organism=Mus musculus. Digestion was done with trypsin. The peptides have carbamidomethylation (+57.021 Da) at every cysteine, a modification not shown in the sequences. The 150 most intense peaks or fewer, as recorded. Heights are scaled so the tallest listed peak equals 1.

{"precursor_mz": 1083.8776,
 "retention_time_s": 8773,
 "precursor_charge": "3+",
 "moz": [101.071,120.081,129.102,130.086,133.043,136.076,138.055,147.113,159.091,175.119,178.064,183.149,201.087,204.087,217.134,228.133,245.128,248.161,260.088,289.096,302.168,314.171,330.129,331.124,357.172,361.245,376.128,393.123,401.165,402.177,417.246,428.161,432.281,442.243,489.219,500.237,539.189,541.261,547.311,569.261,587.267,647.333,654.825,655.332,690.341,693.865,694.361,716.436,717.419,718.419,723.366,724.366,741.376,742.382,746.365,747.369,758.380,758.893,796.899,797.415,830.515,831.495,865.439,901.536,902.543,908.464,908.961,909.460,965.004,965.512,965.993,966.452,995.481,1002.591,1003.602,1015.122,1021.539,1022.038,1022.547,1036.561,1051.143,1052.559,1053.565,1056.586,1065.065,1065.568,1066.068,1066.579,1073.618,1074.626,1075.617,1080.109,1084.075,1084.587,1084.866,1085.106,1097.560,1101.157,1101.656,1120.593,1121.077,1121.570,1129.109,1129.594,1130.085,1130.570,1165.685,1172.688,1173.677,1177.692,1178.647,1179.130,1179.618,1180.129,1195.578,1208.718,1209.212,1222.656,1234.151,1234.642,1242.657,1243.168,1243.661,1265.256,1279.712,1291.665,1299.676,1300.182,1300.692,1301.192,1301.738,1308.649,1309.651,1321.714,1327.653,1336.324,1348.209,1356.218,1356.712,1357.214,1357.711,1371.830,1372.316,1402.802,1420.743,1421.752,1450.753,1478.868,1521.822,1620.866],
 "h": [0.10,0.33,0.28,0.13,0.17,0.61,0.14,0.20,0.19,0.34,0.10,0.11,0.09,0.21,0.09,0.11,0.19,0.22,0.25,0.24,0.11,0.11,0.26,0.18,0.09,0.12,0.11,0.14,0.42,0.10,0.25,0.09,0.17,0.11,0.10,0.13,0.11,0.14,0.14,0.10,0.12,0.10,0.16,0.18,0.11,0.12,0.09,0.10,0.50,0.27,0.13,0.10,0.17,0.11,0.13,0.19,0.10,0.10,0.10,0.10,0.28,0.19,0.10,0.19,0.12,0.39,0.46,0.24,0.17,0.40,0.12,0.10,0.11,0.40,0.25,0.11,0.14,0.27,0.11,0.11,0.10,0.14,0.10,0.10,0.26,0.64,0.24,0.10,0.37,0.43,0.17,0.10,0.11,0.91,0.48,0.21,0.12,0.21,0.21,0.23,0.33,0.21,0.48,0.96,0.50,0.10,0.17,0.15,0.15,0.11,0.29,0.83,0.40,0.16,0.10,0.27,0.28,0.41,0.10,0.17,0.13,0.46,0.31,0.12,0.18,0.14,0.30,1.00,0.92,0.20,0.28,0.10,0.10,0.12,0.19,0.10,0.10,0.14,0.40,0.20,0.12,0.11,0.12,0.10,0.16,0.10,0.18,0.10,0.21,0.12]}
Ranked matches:
  YSCQLNQVQSLISNVESQLAEIRGDLER (90%)
Modified residues: only the fixed ones
Cleavages seen: 12 of 27
Precursor neutral mass: 3248.611 Da
Residues whose order the peaks leave open: Y1-Q4, Q7-V8, S13-V15, S17-D25, L26-E27
Annotation: 1065.568 y19(2+) 13C, 136.076 immonium Y, 1129.109 y20(2+), 908.961 y16(2+) 13C, 1356.712 y24(2+) 13C, 908.464 y16(2+), 175.119 y1, 1299.676 y23(2+), 1022.038 y18(2+) 13C, 1065.065 y19(2+), 417.246 y3, 1066.068 y19(2+) 13C2, 909.460 y16(2+) 13C2, 1120.593 y20-NH3(2+), 1357.214 y24(2+) 13C2, 1234.642 y22-NH3(2+) 13C, 965.004 y17(2+), 133.043 immonium C(cam), 1021.539 y18(2+), 393.123 b3-H2O, 1356.218 y24(2+), 1242.657 y22(2+), 1357.711 y24(2+) 13C3, 693.865 y12(2+), 1022.547 y18(2+) 13C2, 539.189 b4, 1066.579 y19(2+) 13C3, 1234.151 y22-NH3(2+), 101.071 immonium Q, 758.380 y13(2+), 694.361 y12(2+) 13C
Apparently also in the isolation window: SGDAPLTVNELGTAYVSATTGAVATALGLNALTK, 3+, precursor 1083.24. Ions: 147.113 y1, 248.161 y2, 260.088 b3, 331.124 b4, 361.245 y3, 432.281 y4, 541.261 b6, 741.376 b8